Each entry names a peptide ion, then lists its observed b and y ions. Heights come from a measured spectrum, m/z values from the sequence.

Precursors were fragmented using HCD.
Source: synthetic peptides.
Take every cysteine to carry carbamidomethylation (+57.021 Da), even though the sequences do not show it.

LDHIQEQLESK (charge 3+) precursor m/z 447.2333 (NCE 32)
MZ 974.515 INT 6 = y8
MZ 864.421 INT 11 = b7
MZ 861.431 INT 5 = y7
MZ 736.362 INT 21 = b6
MZ 733.373 INT 14 = y6
MZ 613.804 INT 11 = y10++
MZ 607.320 INT 32 = b5
MZ 604.330 INT 13 = y5
MZ 556.291 INT 5 = y9++
MZ 479.261 INT 29 = b4
MZ 476.271 INT 55 = y4
MZ 432.714 INT 4 = b7++
MZ 368.685 INT 13 = b6++
MZ 366.177 INT 100 = b3
MZ 363.187 INT 31 = y3
MZ 304.164 INT 6 = b5++
MZ 240.134 INT 2 = b4++
MZ 238.639 INT 3 = y4++
MZ 234.145 INT 98 = y2
MZ 229.118 INT 2 = b2
MZ 147.113 INT 27 = y1

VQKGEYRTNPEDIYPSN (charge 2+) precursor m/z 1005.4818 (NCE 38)
MZ 1693.818 INT 7 = b14
MZ 1654.734 INT 2 = y14
MZ 1530.755 INT 7 = b13
MZ 1417.671 INT 72 = b12
MZ 1305.607 INT 2 = y11
MZ 1302.644 INT 7 = b11
MZ 1076.548 INT 14 = b9
MZ 962.505 INT 3 = b8
MZ 861.458 INT 5 = b7
MZ 765.881 INT 3 = b13++
MZ 709.339 INT 25 = b12++
MZ 705.357 INT 1 = b6
MZ 542.293 INT 2 = b5
MZ 538.778 INT 4 = b9++
MZ 480.209 INT 18 = y4
MZ 413.251 INT 3 = b4
MZ 317.146 INT 100 = y3
MZ 228.134 INT 20 = b2
MZ 220.093 INT 50 = y2
MZ 133.061 INT 11 = y1

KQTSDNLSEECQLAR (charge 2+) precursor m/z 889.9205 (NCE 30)
MZ 1522.680 INT 27 = y13
MZ 1421.633 INT 19 = y12
MZ 1334.600 INT 15 = y11
MZ 1219.574 INT 41 = y10
MZ 1132.512 INT 6 = b10
MZ 1105.531 INT 30 = y9
MZ 1003.469 INT 8 = b9
MZ 992.447 INT 100 = y8
MZ 905.415 INT 27 = y7
MZ 874.427 INT 5 = b8
MZ 825.873 INT 12 = y14++
MZ 787.394 INT 17 = b7
MZ 776.372 INT 28 = y6
MZ 674.310 INT 9 = b6
MZ 647.329 INT 26 = y5
MZ 560.267 INT 33 = b5
MZ 487.299 INT 7 = y4
MZ 445.241 INT 5 = b4
MZ 359.240 INT 10 = y3
MZ 358.208 INT 16 = b3
MZ 257.161 INT 30 = b2
MZ 246.156 INT 15 = y2
MZ 175.119 INT 20 = y1

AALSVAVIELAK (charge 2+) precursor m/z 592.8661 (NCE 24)
MZ 1042.651 INT 19 = y10
MZ 929.567 INT 80 = y9
MZ 842.535 INT 40 = y8
MZ 743.466 INT 100 = y7
MZ 672.429 INT 35 = y6
MZ 573.361 INT 15 = y5
MZ 521.829 INT 18 = y10++
MZ 513.303 INT 8 = b6
MZ 460.277 INT 9 = y4
MZ 442.266 INT 10 = b5
MZ 421.771 INT 5 = y8++
MZ 343.198 INT 19 = b4
MZ 331.234 INT 4 = y3
MZ 256.166 INT 29 = b3
MZ 218.150 INT 6 = y2
MZ 147.113 INT 12 = y1
MZ 143.081 INT 13 = b2

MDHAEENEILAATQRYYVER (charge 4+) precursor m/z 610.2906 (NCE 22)
MZ 1069.426 INT 7 = b9
MZ 956.341 INT 23 = b8
MZ 863.450 INT 1 = y14++
MZ 827.299 INT 3 = b7
MZ 806.428 INT 3 = y13++
MZ 741.907 INT 16 = y12++
MZ 713.256 INT 2 = b6
MZ 685.365 INT 100 = y11++
MZ 628.823 INT 65 = y10++
MZ 627.277 INT 3 = b11++
MZ 593.304 INT 26 = y9++
MZ 591.758 INT 6 = b10++
MZ 584.213 INT 1 = b5
MZ 566.293 INT 1 = y4
MZ 557.786 INT 8 = y8++
MZ 535.216 INT 13 = b9++
MZ 507.262 INT 2 = y7++
MZ 494.940 INT 3 = y12+++
MZ 478.674 INT 21 = b8++
MZ 457.246 INT 9 = y11+++
MZ 419.551 INT 1 = y10+++
MZ 414.153 INT 2 = b7++
MZ 403.230 INT 1 = y3
MZ 384.134 INT 1 = b3
MZ 175.119 INT 1 = y1

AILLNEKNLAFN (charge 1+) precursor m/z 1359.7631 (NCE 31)
MZ 1227.710 INT 21 = b11
MZ 1175.642 INT 7 = y10
MZ 1080.641 INT 54 = b10
MZ 1009.604 INT 75 = b9
MZ 949.474 INT 15 = y8
MZ 896.520 INT 94 = b8
MZ 835.431 INT 12 = y7
MZ 782.477 INT 19 = b7
MZ 706.388 INT 37 = y6
MZ 654.382 INT 47 = b6
MZ 525.340 INT 22 = b5
MZ 411.297 INT 28 = b4
MZ 298.213 INT 100 = b3
MZ 185.128 INT 33 = b2

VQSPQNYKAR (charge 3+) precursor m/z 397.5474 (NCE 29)
MZ 876.469 INT 10 = y7
MZ 779.416 INT 16 = y6
MZ 651.357 INT 26 = y5
MZ 546.283 INT 6 = y9++
MZ 482.254 INT 100 = y8++
MZ 473.243 INT 12 = b8++
MZ 438.738 INT 84 = y7++
MZ 390.212 INT 7 = y6++
MZ 374.251 INT 9 = y3
MZ 246.156 INT 6 = y2
MZ 228.134 INT 24 = b2
MZ 175.119 INT 13 = y1

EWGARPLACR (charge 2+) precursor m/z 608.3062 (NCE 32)
MZ 1041.493 INT 9 = b9
MZ 616.324 INT 68 = y5
MZ 600.289 INT 65 = b5
MZ 543.785 INT 100 = y9++
MZ 450.745 INT 7 = y8++
MZ 406.187 INT 6 = y3
MZ 373.151 INT 5 = b3
MZ 335.150 INT 6 = y2
MZ 316.129 INT 4 = b2
MZ 175.119 INT 44 = y1